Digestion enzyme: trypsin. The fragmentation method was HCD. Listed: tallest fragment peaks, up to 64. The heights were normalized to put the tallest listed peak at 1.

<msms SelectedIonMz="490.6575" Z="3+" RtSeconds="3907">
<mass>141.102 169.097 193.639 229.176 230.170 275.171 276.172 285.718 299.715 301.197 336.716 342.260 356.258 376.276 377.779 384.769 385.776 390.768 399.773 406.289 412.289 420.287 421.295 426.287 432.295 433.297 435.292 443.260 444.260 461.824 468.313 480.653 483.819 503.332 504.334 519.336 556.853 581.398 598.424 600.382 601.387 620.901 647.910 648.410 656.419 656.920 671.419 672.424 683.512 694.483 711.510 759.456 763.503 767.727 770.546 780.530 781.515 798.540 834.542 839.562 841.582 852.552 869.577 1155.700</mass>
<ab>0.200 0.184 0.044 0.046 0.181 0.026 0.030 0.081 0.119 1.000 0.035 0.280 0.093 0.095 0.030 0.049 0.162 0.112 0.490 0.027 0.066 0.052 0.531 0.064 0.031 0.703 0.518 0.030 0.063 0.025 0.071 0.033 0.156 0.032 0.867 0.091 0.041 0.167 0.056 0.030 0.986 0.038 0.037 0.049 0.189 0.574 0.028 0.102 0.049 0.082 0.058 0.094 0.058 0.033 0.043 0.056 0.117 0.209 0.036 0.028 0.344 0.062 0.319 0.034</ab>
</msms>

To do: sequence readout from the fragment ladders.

From precursor m/z 490.6575 and charge 3+, the neutral mass comes to 1468.951 Da.

y ladder, read from the C-terminal end, beginning with water plus a proton (19.018):
y1 376.276: +357.258 = K(+229.16)
y2 433.297: +57.021 = G
y3 504.334: +71.037 = A
y4 601.387: +97.053 = P
y5 672.424: +71.037 = A
y6 759.456: +87.032 = S
From the last y ion to the whole peptide (MH+): 710.50 = a gap, left open

b series read N-terminus first; origin at a proton (1.007):
b(n) 598.424: +597.417 = a gap, left open
b(n) 711.510: +113.086 = L/I
b(n) 798.540: +87.030 = S
b(n) 869.577: +71.037 = A

Combined: [597.417 Da]LSAPAGK[TMT6plex]. These steps give only the mass of each gap. L stands for leucine or isoleucine, which have the same mass.

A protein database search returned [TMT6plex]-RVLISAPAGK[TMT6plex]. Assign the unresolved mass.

[TMT6plex]-RVL weighs 597.417, for the gap of 597.417.
The whole peptide comes to 1468.950 Da, against 1468.951 measured.

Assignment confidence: 0.99
Peak identities:
mz,ion
141.102,int. AP-CO
169.097,int. AP
193.639,b1^2+
230.170,intact tag
299.715,b3^2+
301.197,y4^2+
336.716,y5^2+
356.258,b4^2+
376.276,y1
390.768,b5-H2O^2+
399.773,b5^2+
426.287,b6-H2O^2+
433.297,y2
435.292,b6^2+
468.313,b2-NH3
483.819,b7^2+
504.334,y3
519.336,b8^2+
581.398,b3-NH3
598.424,b3
601.387,y4
672.424,y5
683.512,a4
694.483,b4-NH3
711.510,b4
759.456,y6
770.546,a5
780.530,b5-H2O
781.515,b5-NH3
798.540,b5
841.582,a6
852.552,b6-NH3
869.577,b6